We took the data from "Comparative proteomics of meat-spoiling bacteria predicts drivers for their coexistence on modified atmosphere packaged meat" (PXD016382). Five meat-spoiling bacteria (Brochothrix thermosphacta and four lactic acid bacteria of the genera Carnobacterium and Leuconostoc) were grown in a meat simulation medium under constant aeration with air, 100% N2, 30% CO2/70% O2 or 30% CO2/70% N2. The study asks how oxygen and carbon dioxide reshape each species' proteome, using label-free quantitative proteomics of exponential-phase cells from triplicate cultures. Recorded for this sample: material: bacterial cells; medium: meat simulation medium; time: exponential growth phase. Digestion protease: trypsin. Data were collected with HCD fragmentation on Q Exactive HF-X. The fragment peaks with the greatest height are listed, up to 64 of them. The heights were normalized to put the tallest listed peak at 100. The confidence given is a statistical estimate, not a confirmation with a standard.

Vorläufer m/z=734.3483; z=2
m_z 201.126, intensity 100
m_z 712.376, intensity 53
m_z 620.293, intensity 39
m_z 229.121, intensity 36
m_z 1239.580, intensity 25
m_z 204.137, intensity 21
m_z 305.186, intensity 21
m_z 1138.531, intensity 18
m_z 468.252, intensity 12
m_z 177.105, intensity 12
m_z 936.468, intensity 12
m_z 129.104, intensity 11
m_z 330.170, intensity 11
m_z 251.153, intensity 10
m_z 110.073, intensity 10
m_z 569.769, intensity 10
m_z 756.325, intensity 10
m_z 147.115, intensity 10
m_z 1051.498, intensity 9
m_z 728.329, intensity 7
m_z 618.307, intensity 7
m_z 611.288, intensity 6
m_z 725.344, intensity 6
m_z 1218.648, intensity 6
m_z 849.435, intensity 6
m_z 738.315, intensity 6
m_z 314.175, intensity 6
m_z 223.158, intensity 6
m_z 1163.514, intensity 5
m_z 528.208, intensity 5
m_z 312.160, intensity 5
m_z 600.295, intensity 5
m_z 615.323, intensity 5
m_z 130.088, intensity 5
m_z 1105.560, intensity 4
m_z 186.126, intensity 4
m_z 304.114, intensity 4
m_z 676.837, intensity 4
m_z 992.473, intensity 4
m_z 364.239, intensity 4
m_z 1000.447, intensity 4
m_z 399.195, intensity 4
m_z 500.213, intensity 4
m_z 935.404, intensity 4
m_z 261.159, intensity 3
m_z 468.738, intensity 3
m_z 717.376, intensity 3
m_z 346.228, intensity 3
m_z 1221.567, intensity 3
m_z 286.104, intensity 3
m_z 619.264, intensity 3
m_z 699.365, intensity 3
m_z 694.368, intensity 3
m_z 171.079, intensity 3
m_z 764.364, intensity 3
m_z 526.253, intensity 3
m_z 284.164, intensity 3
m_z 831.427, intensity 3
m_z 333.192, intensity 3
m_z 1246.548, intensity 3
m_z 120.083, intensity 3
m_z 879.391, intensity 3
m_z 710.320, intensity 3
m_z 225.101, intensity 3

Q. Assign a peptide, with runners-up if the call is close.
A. DITSDSHPFYTGK
Confidence: almost certain

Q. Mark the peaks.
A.
- 110.073: immonium H
- 120.083: immonium F
- 129.104: y1-H2O
- 130.088: y1-NH3
- 147.115: y1
- 186.126: y2-H2O
- 201.126: a2
- 204.137: y2
- 225.101: int(SH)
- 229.121: b2
- 305.186: y3
- 312.160: b3-H2O
- 330.170: b3
- 399.195: b4-H2O
- 468.252: y4
- 468.738: y8^2
- 526.253: y9^2
- 569.769: y10^2
- 611.288: y11-H2O^2
- 615.323: y5
- 619.264: b6
- 620.293: y11^2
- 676.837: y12^2
- 694.368: y6-H2O
- 712.376: y6
- 725.344: precursor-H2O^2
- 728.329: a7
- 738.315: b7-H2O
- 756.325: b7
- 831.427: y7-H2O
- 849.435: y7
- 936.468: y8
- 1000.447: b9
- 1051.498: y9
- 1138.531: y10
- 1163.514: b10
- 1221.567: y11-H2O
- 1239.580: y11
- 1246.548: b11-H2O